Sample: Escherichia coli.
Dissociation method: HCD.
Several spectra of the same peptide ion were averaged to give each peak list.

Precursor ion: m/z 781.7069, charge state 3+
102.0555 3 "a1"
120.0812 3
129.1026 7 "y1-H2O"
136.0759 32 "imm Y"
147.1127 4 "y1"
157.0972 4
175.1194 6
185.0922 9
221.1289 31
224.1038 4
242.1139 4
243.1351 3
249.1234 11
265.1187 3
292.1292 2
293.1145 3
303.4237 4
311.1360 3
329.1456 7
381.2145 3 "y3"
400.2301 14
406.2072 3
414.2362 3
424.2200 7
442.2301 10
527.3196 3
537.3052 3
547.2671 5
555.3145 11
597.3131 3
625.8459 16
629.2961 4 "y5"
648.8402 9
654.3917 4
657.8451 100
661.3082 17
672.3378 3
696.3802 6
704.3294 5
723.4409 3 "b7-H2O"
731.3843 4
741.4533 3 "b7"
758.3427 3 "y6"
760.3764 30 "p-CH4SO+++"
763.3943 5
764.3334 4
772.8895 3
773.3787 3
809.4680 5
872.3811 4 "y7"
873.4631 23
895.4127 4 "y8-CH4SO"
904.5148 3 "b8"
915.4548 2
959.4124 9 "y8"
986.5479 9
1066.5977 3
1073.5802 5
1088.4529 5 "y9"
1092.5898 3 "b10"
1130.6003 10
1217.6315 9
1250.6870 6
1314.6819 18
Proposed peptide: ETGIKVIYSTYESNETM(+15.99)YAK
Match probability: 0.90
Elemental formula: C103H159N23O37S; Calculated monoisotopic mass: 2342.0988 Da; Explained intensity: 22%; Bond coverage: 10 of 19; Source protein: Spermidine/putrescine-binding periplasmic protein (potD, P0AFK9); Residues: 49-68; Species: Escherichia coli